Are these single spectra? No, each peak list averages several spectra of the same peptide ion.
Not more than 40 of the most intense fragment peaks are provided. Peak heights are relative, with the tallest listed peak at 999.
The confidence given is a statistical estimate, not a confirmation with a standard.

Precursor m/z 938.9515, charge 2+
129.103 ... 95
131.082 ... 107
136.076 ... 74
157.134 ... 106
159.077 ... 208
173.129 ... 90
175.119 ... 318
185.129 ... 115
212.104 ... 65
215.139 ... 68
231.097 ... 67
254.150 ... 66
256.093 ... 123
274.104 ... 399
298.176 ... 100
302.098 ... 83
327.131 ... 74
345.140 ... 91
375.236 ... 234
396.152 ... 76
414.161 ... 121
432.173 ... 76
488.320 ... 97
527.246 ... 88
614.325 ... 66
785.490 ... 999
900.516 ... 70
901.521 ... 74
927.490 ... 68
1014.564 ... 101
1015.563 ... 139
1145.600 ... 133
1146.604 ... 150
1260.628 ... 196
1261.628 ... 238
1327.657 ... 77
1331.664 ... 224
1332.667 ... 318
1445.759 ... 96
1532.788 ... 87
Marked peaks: {"y1 +R": 175.12, "y3 +TV": 375.24, "y4 +I": 488.32, "y7 +PSL": 785.49, "y8 +D": 900.52, "b2 +SA": 159.08, "b3 +D": 274.10, "b4 +A": 345.14, "b5 +S": 432.17, "b3-H2O": 256.09, "b4-H2O": 327.13, "b5-H2O": 414.16, "b6-H2O": 527.25, "a2": 131.08, "internal-LA-CO": 157.13, "internal-LA": 185.13, "internal-IT": 215.14, "internal-PSL": 298.18, "y8 M+1": 901.52}
Candidates, best first:
  SADASLADMN(+0.98)DPSLITVR - very high
Mods: deamidation on N10
Intensity explained: 58%
Backbone bonds with an ion: 9 of 17
Source protein: Protein HemX (hemX, P09127)
Residues: 164-181

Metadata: The sample was taken from Escherichia coli. Fragmentation mode: HCD.